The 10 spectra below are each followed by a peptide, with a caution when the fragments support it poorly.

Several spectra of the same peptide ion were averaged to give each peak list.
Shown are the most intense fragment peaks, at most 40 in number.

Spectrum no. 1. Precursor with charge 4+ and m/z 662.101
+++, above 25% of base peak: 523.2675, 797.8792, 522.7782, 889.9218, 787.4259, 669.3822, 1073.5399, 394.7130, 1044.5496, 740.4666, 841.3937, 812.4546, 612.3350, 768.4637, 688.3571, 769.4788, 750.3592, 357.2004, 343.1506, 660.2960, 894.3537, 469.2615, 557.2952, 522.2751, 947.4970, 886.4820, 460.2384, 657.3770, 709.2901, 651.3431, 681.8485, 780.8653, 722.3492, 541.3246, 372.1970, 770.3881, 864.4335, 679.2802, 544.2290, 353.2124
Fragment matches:
688.3571 y6
787.4259 y7 +V
886.4820 y8 +V
797.8792 y14^2
841.3937 y15^2 +S
889.9218 y16^2 +P
541.3246 b6
669.3822 b8 +AG
768.4637 b9 +V
770.3881 y7-NH3
353.2124 b4-H2O
544.2290 internal-PSPFD
769.4788 b9 13C
Likeliest peptide: ISGLVAAGVVPSPFDYADVVTTTTHK
Estimated confidence: good, 90%
Modified residues: none; Share of listed intensity explained: 35%

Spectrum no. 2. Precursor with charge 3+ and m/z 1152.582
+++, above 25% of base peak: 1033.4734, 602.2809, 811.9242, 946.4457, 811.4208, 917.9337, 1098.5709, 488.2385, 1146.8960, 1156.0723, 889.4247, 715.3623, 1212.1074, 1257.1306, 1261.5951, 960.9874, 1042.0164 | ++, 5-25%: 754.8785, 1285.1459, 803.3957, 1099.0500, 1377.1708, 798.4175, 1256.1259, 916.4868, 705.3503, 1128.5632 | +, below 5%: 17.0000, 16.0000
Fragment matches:
488.2385 y4
602.2809 y5 +N
715.3623 y6 +I
889.4247 y8 +SS
946.4457 y9 +G
1033.4734 y10 +S
1261.5951 y12 +DI
917.9337 y17^2
705.3503 b7
754.8785 b15^2
811.4208 b16^2 +L
1212.1074 b23^2
1146.8960 parent-NH3^3
811.9242 b16^2 13C
Likeliest peptide: IFN[Deamidated]GSGKPIDNGPPILPEAYLDISGSSINPSER
Estimated confidence: fair, 70%
Competing matches: IFNGSGKPIDN[Deamidated]GPPILPEAYLDISGSSINPSER [speculative, 20%]
The peaks do not settle the modification site.

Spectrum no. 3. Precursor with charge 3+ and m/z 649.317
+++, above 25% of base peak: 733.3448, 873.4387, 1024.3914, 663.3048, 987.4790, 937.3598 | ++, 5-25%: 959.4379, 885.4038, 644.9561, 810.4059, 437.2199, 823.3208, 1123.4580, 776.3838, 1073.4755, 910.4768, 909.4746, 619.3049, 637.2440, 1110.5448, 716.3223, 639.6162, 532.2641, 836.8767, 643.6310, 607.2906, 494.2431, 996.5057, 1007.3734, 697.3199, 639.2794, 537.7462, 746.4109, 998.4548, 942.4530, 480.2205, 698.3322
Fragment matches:
532.2641 y4
663.3048 y5 +M
776.3838 y6 +I
873.4387 y7 +P
437.2199 y7^2
987.4790 y8 +N
494.2431 y8^2
607.2906 y10^2 +PE
619.3049 b5
733.3448 b6 +N
959.4379 b8 +PE
480.2205 b8^2
1073.4755 b9 +N
716.3223 b6-NH3
643.6310 parent-NH3^3
Likeliest peptide: KTM[Oxidation]EINPENPIMDELR
Estimated confidence: good, 90%
Modified residues: oxidation on M3; Share of listed intensity explained: 56%

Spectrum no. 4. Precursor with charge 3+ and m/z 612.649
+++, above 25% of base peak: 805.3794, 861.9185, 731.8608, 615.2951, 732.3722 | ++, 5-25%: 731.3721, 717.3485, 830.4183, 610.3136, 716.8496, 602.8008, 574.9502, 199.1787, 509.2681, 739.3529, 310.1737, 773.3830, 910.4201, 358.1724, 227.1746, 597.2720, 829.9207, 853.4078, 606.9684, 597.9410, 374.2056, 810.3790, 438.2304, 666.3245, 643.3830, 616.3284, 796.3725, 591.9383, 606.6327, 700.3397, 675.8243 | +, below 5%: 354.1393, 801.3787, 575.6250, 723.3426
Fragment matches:
310.1737 y2 +YK
438.2304 y4 +GA
509.2681 y5 +A
610.3136 y6 +T
739.3529 y7 +E
853.4078 y8 +N
910.4201 y9 +G
597.2720 y12^2 +PAD
731.8608 y14^2 +LR
805.3794 y15^2 +M[Oxidation]
861.9185 y16^2 +L
574.9502 y16^3
227.1746 b2 +IL
374.2056 b3 +M[Oxidation]
643.3830 b5 +LR
723.3426 y14-NH3^2
773.3830 y15-CH4SO^2
796.3725 y15-H2O^2
829.9207 y16-CH4SO^2
199.1787 a2
606.6327 parent-H2O^3
606.9684 parent-NH3^3
732.3722 y14^2 13C
Likeliest peptide: ILM[Oxidation]LRPADGNETAGAYK
Estimated confidence: firm, 99%
Modified residues: oxidation on M3; Share of listed intensity explained: 67%

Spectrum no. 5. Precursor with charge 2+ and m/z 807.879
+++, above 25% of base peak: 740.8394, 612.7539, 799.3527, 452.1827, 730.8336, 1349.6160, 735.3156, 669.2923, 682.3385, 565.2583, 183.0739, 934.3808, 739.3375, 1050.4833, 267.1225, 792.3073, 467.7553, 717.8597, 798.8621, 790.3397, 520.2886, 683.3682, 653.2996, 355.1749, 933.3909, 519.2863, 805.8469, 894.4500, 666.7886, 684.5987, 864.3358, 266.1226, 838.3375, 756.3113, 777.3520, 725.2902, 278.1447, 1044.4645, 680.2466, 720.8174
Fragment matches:
278.1447 y2 +MK
519.2863 y4 +QI
682.3385 y5 +Y
1050.4833 y8 +C[Carbamidomethyl]HA
1349.6160 y11 +ADI
739.3375 y12^2 +Q
266.1226 b2 +HQ
452.1827 b4 +AD
565.2583 b5 +I
725.2902 b6 +C[Carbamidomethyl]
933.3909 b8 +HA
612.7539 b10^2 +YQ
669.2923 b11^2 +I
666.7886 y11-NH3^2
730.8336 y12-NH3^2
798.8621 parent-H2O^2
799.3527 parent-NH3^2
Likeliest peptide: HQADIC[Carbamidomethyl]HAYQIMK
Estimated confidence: firm, 99%
Modified residues: carbamidomethylation on C6; Share of listed intensity explained: 49%

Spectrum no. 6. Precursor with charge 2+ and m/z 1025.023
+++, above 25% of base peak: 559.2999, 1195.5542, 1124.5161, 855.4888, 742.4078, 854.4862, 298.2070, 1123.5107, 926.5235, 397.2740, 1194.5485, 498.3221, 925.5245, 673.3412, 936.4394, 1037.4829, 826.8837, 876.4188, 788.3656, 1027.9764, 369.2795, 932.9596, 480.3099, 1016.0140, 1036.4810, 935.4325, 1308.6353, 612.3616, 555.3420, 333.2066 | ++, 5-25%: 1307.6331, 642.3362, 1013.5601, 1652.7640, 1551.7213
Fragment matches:
333.2066 y3 +SVK
559.2999 y5 +PE
936.4394 y8 +FDN[Deamidated]
1037.4829 y9 +T
1124.5161 y10 +S
1195.5542 y11 +A
1308.6353 y12 +I
1551.7213 y15 +GGE
1652.7640 y16 +T
826.8837 y16^2
876.4188 y17^2 +V
932.9596 y18^2 +L
298.2070 b3 +LAL
397.2740 b4 +V
498.3221 b5 +T
555.3420 b6 +G
612.3616 b7 +G
854.4862 b9 +EI
925.5245 b10 +A
480.3099 b5-H2O
369.2795 a4
1016.0140 parent-H2O^2
855.4888 b9 13C
Likeliest peptide: LALVTGGEIASTFDN[Deamidated]PESVK
Estimated confidence: firm, 99%
Modified residues: deamidation on N15; Share of listed intensity explained: 69%

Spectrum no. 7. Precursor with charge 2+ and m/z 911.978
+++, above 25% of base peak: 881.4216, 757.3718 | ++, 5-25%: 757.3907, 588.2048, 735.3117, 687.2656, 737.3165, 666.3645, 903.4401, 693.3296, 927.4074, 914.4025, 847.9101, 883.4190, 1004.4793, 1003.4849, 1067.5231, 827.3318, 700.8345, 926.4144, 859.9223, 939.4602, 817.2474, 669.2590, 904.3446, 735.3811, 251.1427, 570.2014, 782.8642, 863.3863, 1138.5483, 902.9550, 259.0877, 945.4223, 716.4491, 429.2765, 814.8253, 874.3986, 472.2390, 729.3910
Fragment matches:
847.9101 y17^2
666.3645 b6
939.4602 b9 +TGD
902.9550 parent-H2O^2
903.4401 parent-NH3^2
Likeliest peptide: KHIVGMTGDGVNDAPALK
Estimated confidence: tentative, 60%

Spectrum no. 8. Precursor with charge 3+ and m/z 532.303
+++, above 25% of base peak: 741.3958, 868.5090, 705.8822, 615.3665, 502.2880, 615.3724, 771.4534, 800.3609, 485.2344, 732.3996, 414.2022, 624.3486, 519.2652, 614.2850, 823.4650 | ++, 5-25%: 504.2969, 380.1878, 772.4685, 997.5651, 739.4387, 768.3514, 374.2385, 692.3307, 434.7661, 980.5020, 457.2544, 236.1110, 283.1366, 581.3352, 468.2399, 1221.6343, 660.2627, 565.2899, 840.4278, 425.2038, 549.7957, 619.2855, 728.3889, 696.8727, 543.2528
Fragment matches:
374.2385 y3 +NLK
502.2880 y4 +Q
615.3724 y5 +L
771.4534 y7 +GV
868.5090 y8 +P
434.7661 y8^2
997.5651 y9 +E
624.3486 y11^2 +LH
705.8822 y12^2 +Y
741.3958 y13^2 +A
980.5020 b9
1221.6343 b11 +LQ
696.8727 y12-H2O^2
732.3996 y13-H2O^2
380.1878 internal-LHE
414.2022 internal-YLH
543.2528 internal-YLHE
772.4685 y7 13C
Likeliest peptide: LAYLHEPGVLQNLK
Estimated confidence: firm, 99%
Modified residues: none; Share of listed intensity explained: 56%

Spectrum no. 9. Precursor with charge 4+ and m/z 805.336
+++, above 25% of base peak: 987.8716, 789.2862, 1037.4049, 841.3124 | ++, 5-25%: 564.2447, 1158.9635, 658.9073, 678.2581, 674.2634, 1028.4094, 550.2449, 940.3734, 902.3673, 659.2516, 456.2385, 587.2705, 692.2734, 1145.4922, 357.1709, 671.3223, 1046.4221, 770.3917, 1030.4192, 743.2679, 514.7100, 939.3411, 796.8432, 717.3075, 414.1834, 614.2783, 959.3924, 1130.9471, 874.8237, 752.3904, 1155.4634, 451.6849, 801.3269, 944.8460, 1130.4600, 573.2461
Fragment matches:
587.2705 y5
874.8237 y14^2
939.3411 y15^2 +E
987.8716 y16^2 +P
1037.4049 y17^2 +V
1130.4600 y19^2 +SV
1158.9635 y20^2 +G
674.2634 b6
789.2862 b7 +D
902.3673 b8 +I
451.6849 b8^2
959.3924 b9 +G
1046.4221 b10 +S
1145.4922 b11 +V
573.2461 b11^2
1028.4094 b10-H2O
514.7100 b10-H2O^2
564.2447 b11-H2O^2
743.2679 internal-PEEEEE
1130.9471 y19^2 13C
Likeliest peptide: HYMAGNDIGSVVPEEEEEEEEEESSEHK
Estimated confidence: good, 90%
Modified residues: none; Share of listed intensity explained: 64%

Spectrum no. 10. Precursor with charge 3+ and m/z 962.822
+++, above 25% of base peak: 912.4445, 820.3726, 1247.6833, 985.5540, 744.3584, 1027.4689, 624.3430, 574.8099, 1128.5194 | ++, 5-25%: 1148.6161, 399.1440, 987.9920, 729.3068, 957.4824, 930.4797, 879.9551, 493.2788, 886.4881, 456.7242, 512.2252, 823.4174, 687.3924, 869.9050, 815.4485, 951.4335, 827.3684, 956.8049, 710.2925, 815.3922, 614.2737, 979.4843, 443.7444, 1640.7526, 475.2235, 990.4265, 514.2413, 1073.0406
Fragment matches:
475.2235 y4
744.3584 y7 +PAT
815.3922 y8 +A
912.4445 y9 +P
456.7242 y9^2
1027.4689 y10 +D
514.2413 y10^2
1128.5194 y11 +T
820.3726 y16^2
869.9050 y17^2 +V
951.4335 y18^2 +Y
687.3924 b7
815.4485 b8 +Q
886.4881 b9 +A
443.7444 b9^2
985.5540 b10 +V
493.2788 b10^2
1148.6161 b11 +Y
574.8099 b11^2
1247.6833 b12 +V
624.3430 b12^2
823.4174 b16^2
879.9551 b17^2 +L
930.4797 b18^2 +T
987.9920 b19^2 +D
979.4843 b19-NH3^2
956.8049 parent-H2O^3
399.1440 internal-PADD
512.2252 internal-PADDL
Likeliest peptide: KGSITSIQAVYVPADDLTDPAPATTFAH
Estimated confidence: good, 90%
Modified residues: none; Share of listed intensity explained: 90%

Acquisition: Source organism: Zea mays. Fragmentation | CID.